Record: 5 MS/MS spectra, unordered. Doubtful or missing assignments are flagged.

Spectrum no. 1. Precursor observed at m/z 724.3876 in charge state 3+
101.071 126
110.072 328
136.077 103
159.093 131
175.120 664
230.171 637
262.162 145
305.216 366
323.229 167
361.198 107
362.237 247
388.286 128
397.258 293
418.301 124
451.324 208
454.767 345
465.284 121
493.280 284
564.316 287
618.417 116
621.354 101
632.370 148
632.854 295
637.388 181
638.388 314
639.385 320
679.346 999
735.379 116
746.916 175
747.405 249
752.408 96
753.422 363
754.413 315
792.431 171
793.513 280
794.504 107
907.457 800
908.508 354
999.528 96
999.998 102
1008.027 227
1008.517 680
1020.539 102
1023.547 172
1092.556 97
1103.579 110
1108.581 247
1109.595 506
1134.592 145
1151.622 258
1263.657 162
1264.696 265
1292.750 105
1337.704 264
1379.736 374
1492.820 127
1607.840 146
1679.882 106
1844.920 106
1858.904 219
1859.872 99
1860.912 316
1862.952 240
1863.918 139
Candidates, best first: {"[TMTpro]-GMADIDIQDDK[TMTpro]WR": "firm, 99%"}
Precursor mass error: +3.3 ppm | Intensity explained: 46% | Bonds covered: 12 of 12 | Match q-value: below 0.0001 | Precursor neutral mass: 2170.141 Da
Labelled peaks:
- 101.071: immonium Q
- 159.093: immonium W
- 175.120: y1
- 305.216: tag ion
- 361.198: y2
- 362.237: b1
- 397.258: y3 2+
- 454.767: y4 2+
- 465.284: a2
- 493.280: b2
- 564.316: b3
- 632.854: y7 2+
- 679.346: b4
- 746.916: y9 2+
- 792.431: b5
- 793.513: y3
- 907.457: b6
- 1020.539: b7
- 1023.547: y5
- 1134.592: y6-NH3
- 1151.622: y6
- 1264.696: y7
- 1379.736: y8
- 1492.820: y9
- 1607.840: y10

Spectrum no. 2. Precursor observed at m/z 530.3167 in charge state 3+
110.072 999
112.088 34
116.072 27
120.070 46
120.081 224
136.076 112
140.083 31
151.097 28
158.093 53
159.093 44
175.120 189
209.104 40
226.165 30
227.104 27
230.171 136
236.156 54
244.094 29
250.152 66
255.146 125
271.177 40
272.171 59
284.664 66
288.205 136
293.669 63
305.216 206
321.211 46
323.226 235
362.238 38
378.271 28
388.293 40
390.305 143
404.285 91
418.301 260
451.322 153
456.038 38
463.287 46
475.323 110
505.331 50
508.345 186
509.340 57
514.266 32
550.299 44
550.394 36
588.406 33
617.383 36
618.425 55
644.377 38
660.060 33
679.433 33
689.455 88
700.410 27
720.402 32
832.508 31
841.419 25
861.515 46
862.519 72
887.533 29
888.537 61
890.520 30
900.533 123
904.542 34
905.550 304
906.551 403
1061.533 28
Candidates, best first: {"[TMTpro]-GHSLYLYK[TMTpro]": "tentative, 50%", "other": "tentative, 50%"}
Precursor neutral mass: 1587.928 Da
Labelled peaks:
- 110.072: immonium H
- 136.076: immonium Y
- 226.165: y1 2+
- 250.152: b2 2+
- 284.664: b3-H2O 2+
- 293.669: b3 2+
- 305.216: tag ion
- 362.238: b1
- 451.322: y1

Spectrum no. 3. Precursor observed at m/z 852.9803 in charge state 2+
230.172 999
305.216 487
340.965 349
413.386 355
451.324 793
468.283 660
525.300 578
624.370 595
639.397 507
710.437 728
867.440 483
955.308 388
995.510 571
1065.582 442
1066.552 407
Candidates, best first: {"[TMTpro]-YGVNEQASTK[TMTpro]": "firm, 99%"}
Precursor mass error: +7.1 ppm | Intensity explained: 70% | Bonds covered: 7 of 9 | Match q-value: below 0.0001 | Precursor neutral mass: 1703.946 Da
Labelled peaks:
- 305.216: tag ion
- 451.324: y1
- 468.283: b1
- 525.300: b2
- 624.370: b3
- 639.397: y3
- 710.437: y4
- 867.440: b5
- 995.510: b6
- 1066.552: b7

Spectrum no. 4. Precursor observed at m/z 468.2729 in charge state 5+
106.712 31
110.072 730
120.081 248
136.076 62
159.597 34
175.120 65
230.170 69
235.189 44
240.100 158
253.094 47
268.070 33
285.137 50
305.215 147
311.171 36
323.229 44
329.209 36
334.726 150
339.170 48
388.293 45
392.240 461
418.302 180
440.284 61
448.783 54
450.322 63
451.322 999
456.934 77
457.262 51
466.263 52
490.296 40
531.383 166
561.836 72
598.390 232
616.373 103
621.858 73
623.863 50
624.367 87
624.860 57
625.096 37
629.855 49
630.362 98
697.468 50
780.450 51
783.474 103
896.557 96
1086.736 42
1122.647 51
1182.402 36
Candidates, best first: {"[TMTpro]-LIHDLPEHHFETLK[TMTpro]": "firm, 99%"}
Precursor mass error: +6.1 ppm | Intensity explained: 67% | Bonds covered: 9 of 13 | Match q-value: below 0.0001 | Precursor neutral mass: 2336.328 Da
Labelled peaks:
- 110.072: immonium H
- 120.081: immonium F
- 253.094: internal HD
- 285.137: internal HF
- 305.215: tag ion
- 334.726: b3 2+
- 392.240: b4 2+
- 418.302: b1
- 448.783: b5 2+
- 451.322: y1
- 466.263: b9 3+
- 531.383: b2
- 561.836: b7 2+
- 630.362: b8 2+
- 783.474: b4
- 896.557: b5
- 1122.647: b7

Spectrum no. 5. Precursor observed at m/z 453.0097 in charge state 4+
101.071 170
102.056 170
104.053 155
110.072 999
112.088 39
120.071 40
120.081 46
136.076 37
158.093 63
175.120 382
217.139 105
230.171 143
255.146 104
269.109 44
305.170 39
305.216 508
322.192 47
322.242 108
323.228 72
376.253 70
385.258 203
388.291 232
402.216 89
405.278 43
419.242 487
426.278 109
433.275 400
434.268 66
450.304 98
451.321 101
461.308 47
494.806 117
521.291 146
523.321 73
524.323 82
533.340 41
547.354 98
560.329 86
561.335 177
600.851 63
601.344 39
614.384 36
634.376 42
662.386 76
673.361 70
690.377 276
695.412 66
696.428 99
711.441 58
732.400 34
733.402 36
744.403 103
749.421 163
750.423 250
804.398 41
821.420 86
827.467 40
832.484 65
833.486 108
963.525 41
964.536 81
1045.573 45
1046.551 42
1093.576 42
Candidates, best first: {"[TMTpro]-QQEMHK[TMTpro]PFR": "firm, 99%"}
Precursor mass error: +4.7 ppm | Intensity explained: 58% | Bonds covered: 8 of 8 | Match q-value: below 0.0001 | Precursor neutral mass: 1808.010 Da
Labelled peaks:
- 101.071: immonium Q
- 102.056: immonium E
- 104.053: immonium M
- 110.072: immonium H
- 112.088: immonium R-NH3
- 120.081: immonium F
- 158.093: y1-NH3
- 175.120: y1
- 269.109: internal MH
- 305.216: tag ion
- 322.192: y2
- 402.216: y3-NH3
- 405.278: a1
- 419.242: y3
- 426.278: y4 2+
- 433.275: b1
- 494.806: y5 2+
- 533.340: a2
- 560.329: y6 2+
- 561.335: b2
- 662.386: a3
- 690.377: b3
- 804.398: b4-NH3
- 821.420: b4

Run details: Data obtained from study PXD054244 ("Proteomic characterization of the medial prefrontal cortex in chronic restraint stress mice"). The sample material stems from Mus musculus. The sample: material: medial prefrontal cortex. Proteins were digested with trypsin. Instrument = Orbitrap Fusion Lumos.